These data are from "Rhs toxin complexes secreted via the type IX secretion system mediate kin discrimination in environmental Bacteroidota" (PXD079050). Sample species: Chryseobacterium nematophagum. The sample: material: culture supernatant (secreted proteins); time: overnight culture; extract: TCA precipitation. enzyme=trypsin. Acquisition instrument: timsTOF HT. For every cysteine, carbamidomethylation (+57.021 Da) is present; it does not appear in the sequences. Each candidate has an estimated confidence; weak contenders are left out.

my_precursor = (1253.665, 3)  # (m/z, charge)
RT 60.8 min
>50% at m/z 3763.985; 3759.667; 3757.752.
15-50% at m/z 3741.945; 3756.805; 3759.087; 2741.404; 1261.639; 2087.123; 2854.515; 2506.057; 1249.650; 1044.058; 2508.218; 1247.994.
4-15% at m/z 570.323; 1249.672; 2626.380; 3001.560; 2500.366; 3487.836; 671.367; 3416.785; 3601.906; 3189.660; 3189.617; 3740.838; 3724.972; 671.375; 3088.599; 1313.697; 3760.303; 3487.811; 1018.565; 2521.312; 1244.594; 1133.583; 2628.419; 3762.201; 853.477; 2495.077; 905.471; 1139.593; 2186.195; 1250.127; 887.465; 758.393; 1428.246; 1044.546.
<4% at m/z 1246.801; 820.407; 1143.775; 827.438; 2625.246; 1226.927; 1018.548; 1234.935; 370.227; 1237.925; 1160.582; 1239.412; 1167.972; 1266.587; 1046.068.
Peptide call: SAIAGGITSFIDQPNTVPNAVTQELLANKYEIGAQK
Match probability: 0.90
Runners-up: -
Mods: none
Calculated monoisotopic mass: 3757.9527 Da
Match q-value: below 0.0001
Protein's organism: Chryseobacterium nematophagum
Observed mass: 3757.973 Da
Order not fixed by the main ion series: S1-I3, G5-I7, P14-T16, P18-K36
Labelled peaks: 2741.404: y25, 1261.639: b13, 2087.123: y19, 2854.515: y26, 1044.058: y19^2+, 2508.218: b25-NH3, 1247.994: prec-NH3^3+, 570.323: b7, 1249.672: y23^2+, 2626.380: y24, 3001.560: y27, 3416.785: y32, 3189.660: y29, 671.375: b8, 3088.599: y28, 1313.697: y24^2+, 3487.811: y33, 1018.565: b11, 1244.594: b13-NH3, 1133.583: b12, 905.471: b10, 2186.195: y20, 887.465: b10-H2O, 758.393: b9